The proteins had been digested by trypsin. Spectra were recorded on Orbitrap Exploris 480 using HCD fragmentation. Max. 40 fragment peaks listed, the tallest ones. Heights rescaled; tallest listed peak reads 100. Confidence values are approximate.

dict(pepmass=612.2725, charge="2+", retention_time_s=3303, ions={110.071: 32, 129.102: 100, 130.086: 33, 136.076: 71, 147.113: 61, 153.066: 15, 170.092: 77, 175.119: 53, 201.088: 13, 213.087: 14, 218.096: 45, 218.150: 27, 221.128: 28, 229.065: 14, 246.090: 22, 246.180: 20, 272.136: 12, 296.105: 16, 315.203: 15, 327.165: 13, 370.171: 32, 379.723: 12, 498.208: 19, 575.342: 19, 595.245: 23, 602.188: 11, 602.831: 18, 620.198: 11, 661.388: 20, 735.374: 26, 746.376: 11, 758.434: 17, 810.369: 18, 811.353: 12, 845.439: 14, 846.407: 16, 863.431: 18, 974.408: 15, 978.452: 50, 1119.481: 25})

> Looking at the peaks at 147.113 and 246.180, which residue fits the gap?
For a gap of 99.067, the match is valine (V), with residue mass 99.068.

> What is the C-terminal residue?
Lysine, written K.

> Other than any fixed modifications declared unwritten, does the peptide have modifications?
Yes, carbamidomethylation on C5.

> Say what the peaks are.
y1-H2O+ at 129.102, y1+ at 147.113, y8+ at 978.452, a2+ at 218.096, y1-NH3+ at 130.086, y6+ at 735.374, b2+ at 246.090, y2+ at 246.180, y5+ at 575.342, y7+ at 863.431, y7-NH3+ at 846.407, b2-NH3+ at 229.065

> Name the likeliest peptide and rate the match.
NMDQC(+57.02)SEIVK - confident, 99%

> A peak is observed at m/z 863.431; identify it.
The peak at m/z 863.431 is the ion y7+, which here means the last 7 residues (QCSEIVK), charge 1+.

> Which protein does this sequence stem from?
DNA repair protein RAD50 (Rad50, P70388), residues 1292 to 1301.